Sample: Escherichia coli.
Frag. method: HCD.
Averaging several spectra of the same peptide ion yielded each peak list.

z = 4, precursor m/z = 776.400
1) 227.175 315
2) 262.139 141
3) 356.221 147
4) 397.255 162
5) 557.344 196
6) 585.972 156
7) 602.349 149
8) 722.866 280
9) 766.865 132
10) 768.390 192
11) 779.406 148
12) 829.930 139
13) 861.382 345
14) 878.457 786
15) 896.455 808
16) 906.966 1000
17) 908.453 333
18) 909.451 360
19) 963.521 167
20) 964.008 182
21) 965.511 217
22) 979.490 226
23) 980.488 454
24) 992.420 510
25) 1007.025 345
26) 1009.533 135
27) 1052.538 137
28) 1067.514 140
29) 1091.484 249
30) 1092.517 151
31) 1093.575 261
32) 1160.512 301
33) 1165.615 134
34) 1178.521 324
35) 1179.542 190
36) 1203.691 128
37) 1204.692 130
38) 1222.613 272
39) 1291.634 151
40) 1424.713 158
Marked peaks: y(5) = 557.344, y(11) = 1203.691, y(11)++ = 602.349, b(2) +IL = 227.175, b(3) +E = 356.221, y(11) isotope = 1204.692
Rank 1: ILEVSGC(cam)DPQTTELDGK(prop)PLADHLLAPTR, weak, 60%